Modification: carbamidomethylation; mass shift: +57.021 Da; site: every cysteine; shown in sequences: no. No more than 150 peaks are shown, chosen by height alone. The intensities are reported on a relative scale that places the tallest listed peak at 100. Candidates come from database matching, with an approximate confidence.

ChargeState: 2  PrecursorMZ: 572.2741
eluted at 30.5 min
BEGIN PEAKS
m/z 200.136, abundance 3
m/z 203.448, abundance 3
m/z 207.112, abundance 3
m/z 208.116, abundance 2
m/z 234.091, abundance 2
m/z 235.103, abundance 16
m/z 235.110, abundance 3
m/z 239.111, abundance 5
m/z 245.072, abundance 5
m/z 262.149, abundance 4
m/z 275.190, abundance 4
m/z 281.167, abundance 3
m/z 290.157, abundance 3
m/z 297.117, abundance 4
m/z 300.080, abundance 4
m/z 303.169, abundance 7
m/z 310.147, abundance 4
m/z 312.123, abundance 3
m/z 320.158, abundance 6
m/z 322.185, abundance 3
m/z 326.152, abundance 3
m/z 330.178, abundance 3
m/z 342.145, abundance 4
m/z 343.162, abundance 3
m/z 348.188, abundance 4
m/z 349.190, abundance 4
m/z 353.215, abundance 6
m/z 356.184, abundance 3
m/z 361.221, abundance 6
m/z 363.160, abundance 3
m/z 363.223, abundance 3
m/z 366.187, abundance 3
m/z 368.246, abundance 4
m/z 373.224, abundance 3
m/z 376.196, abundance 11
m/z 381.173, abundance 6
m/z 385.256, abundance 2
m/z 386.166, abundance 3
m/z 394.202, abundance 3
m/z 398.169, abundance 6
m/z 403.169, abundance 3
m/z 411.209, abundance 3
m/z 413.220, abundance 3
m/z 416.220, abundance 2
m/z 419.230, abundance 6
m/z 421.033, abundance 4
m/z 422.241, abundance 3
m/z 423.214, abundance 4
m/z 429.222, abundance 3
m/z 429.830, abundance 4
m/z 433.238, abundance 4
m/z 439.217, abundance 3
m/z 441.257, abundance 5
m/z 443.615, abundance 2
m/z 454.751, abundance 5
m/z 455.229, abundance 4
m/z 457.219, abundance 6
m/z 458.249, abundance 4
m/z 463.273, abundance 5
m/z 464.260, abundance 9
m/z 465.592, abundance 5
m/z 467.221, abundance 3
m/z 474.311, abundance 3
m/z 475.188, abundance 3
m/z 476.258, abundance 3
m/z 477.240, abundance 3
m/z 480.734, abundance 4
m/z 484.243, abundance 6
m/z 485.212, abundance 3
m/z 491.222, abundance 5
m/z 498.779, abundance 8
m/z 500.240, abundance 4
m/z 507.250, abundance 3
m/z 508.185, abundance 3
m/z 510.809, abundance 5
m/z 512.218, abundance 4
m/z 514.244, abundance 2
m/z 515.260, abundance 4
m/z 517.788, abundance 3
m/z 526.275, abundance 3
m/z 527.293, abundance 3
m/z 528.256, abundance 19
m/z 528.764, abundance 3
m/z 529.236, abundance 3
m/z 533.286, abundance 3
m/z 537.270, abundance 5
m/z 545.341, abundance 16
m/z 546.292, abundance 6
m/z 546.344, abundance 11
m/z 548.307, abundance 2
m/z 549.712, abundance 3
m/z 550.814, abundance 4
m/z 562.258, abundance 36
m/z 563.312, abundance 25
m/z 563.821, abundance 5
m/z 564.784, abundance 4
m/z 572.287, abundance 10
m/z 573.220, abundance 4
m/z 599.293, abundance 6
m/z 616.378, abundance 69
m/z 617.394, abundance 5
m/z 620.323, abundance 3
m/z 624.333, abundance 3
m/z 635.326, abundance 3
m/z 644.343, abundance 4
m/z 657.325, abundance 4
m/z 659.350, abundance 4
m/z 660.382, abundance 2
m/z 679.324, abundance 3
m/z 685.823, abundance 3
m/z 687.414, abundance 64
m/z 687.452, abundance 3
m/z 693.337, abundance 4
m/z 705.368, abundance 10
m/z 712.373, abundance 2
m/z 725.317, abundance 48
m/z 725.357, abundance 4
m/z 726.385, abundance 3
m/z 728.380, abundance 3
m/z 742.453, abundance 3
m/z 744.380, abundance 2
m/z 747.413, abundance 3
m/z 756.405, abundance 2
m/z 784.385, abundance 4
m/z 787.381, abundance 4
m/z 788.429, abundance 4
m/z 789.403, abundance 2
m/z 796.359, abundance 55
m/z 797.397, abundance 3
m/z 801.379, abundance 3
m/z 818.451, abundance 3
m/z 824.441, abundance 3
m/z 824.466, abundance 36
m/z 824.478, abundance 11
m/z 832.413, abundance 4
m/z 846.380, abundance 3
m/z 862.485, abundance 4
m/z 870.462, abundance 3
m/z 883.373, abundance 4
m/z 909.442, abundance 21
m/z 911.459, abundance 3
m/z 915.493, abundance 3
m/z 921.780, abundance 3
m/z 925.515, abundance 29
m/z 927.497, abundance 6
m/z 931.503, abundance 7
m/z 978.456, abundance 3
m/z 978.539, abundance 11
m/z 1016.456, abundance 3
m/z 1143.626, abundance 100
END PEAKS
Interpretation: AYLAYADNSR
Reliability: 0.99
Other contenders: -
Chemical formula: C50H74N14O17; Explained intensity: 19%; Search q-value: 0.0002; Source protein: Serine/threonine-protein kinase ATR (ATR, Q13535); Taxon: Homo sapiens; Neutral mass: 1142.534 Da
Interpreted peaks: 796.359 (y7); 725.317 (y6); 562.258 (y5); 909.442 (y8); 376.196 (y3); 419.230 (b4); 491.222 (y4); 455.229 (y8^2); 262.149 (y2); 348.188 (b3); 330.178 (b3-18); 235.110 (b2); 635.326 (b6-18); 207.112 (a2); 363.160 (y6^2)

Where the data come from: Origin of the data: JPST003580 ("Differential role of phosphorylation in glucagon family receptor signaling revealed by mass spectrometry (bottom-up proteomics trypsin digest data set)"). Sample origin: Homo sapiens. The sample: strain: FreeStyle 293-F; material: cells; treatment: biotinylated GCGR agonist; dose: 1 µM; time: 10 min. Enzyme used for proteolysis: trypsin.